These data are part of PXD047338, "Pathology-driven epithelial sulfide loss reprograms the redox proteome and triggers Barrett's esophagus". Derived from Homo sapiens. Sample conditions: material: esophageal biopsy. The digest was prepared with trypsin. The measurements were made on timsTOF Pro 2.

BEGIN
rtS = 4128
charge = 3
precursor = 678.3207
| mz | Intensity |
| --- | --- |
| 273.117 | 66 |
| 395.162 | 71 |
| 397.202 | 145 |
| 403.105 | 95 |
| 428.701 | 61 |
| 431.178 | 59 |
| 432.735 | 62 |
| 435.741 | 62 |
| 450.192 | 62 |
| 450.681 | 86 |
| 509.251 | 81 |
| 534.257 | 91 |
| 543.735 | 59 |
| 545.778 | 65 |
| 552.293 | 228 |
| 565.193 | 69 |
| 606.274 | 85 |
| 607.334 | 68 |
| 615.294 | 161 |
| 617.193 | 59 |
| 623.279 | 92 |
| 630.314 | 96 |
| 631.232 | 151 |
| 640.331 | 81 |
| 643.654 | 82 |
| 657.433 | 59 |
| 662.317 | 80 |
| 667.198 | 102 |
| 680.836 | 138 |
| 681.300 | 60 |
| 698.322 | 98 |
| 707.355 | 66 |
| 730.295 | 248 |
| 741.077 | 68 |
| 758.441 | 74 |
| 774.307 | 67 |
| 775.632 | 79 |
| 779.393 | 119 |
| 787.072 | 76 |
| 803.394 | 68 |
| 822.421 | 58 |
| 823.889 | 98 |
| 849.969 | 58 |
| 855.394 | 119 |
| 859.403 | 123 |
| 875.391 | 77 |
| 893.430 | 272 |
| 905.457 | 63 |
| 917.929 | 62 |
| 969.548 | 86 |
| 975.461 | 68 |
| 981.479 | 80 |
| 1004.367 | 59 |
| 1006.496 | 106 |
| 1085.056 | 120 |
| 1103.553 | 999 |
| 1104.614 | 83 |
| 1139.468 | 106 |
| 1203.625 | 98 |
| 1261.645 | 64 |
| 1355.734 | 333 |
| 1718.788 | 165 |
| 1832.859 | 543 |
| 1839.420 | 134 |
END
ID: SLDDDLDGVPLDATEDSKK
Confidence in the match: 90%
Elemental formula: C84H137N21O37 | Intensity explained: 32% | Bonds covered: 8 of 18 | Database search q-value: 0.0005 | Protein match: U2 snRNP-associated SURP motif-containing protein (U2SURP, O15042) | Position in protein: 731-749 | Measured neutral mass: 2031.940 Da | Order not shown by the fragments: S1-L2, D5-D7, G8-V9, D12-A13, T14-K19
Matched peaks: 431.178 is b4 | 552.293 is y10²⁺ | 707.355 is y6 | 774.307 is b7 | 859.403 is y16²⁺ | 893.430 is y8 | 1006.496 is y9 | 1103.553 is y10 | 1832.859 is y17